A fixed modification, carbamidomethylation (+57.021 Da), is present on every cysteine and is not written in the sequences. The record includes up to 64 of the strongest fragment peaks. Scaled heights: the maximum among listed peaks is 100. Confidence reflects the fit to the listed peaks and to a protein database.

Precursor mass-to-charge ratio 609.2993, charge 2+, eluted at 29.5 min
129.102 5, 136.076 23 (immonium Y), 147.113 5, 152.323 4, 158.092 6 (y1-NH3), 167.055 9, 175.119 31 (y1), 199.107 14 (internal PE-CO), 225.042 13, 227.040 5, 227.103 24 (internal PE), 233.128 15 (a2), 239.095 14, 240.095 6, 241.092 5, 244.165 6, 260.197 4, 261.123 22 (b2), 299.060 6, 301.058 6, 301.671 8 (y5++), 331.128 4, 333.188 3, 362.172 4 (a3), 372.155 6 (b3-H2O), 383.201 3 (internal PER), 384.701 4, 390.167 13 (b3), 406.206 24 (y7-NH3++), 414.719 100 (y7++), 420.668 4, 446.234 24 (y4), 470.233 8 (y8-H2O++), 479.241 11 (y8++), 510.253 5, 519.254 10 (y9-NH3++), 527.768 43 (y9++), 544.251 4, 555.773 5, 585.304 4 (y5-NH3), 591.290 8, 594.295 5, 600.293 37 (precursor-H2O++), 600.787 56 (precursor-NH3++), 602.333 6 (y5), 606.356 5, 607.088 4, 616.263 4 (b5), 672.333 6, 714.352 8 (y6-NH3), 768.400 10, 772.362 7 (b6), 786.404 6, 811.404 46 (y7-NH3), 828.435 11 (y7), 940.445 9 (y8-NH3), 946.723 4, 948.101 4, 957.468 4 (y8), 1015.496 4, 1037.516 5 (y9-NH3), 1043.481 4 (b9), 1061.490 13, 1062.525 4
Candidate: YPEPERPSSR
Certainty: confident
Modified residues: none; Formula: C52H80N16O18; Calculated mass: 1216.5836 Da; Share of listed intensity explained: 76%; Cleavages seen: 6 of 9; Source protein: Protein transport protein Sec16A (SEC16A, O15027); Measured neutral mass: 1216.584 Da; Residues the ladder does not order: P4-E5, P7-S9

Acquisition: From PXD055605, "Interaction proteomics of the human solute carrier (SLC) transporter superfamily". The sample derives from Homo sapiens. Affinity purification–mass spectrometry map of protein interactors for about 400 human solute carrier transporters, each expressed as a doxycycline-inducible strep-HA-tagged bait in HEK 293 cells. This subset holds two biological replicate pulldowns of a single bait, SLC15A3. Proteins were cut into peptides with trypsin. Recorded with HCD fragmentation (instrument: Q Exactive).